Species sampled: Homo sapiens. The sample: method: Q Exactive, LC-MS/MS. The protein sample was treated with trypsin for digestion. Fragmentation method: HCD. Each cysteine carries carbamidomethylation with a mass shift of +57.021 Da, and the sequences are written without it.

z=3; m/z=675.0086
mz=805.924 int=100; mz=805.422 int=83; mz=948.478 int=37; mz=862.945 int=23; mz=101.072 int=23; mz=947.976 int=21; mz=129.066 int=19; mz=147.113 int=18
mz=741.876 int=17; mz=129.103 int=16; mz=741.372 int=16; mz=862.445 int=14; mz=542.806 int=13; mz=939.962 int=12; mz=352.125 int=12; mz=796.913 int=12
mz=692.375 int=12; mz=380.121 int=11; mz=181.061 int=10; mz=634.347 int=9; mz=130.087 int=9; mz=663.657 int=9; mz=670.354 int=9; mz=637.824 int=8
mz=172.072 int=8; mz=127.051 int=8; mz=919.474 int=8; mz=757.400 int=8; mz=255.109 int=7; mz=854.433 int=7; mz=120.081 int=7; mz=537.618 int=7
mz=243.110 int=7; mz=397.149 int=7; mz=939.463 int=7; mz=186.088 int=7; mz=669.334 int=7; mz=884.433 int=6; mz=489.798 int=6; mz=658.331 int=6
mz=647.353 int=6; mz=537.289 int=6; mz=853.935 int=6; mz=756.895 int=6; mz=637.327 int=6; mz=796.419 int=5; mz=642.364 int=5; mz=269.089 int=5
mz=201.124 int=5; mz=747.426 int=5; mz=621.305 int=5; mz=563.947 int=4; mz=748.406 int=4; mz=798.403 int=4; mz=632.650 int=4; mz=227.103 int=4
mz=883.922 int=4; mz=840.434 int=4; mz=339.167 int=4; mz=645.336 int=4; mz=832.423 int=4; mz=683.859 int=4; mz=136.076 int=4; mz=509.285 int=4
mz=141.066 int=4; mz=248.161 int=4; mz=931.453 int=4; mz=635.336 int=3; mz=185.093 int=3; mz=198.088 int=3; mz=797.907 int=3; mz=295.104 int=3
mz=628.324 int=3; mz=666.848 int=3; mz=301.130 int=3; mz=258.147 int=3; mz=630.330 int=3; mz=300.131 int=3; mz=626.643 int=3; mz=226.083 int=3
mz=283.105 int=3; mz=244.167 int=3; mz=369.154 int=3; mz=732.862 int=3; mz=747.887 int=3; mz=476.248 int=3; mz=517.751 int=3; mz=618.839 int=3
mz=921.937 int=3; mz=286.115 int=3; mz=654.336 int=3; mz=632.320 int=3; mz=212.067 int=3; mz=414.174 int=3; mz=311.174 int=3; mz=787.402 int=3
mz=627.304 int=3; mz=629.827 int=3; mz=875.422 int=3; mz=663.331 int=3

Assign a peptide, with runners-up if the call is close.
GAGNNPEFEETRRVFATK (99%)

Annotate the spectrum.
101.07 a2; 120.08 Imm-F; 129.07 b2; 129.10 y1-18; 130.09 y1-17; 147.11 y1; 186.09 b3; 243.11 int(AGN); 248.16 y2; 283.11 b4-17; 286.12 int(GNN); 300.13 b4; 397.15 b5-17; 414.17 b5; 489.80 y8^2; 618.84 y10^2; 632.32 y16^3; 632.65 y16^3 isotope; 669.33 p-17^3; 683.86 y11-17^2; 692.38 y11^2; 747.89 y12-18^2; 756.90 y12^2; 757.40 y12^2 isotope; 796.42 y13-18^2; 796.91 y13-17^2; 805.42 y13^2; 805.92 y13^2 isotope; 853.94 y14-17^2; 854.43 y14-17^2 isotope; 862.45 y14^2; 862.95 y14^2 isotope; 919.47 y15^2; 939.46 y16-17^2; 939.96 y16-17^2 isotope; 947.98 y16^2; 948.48 y16^2 isotope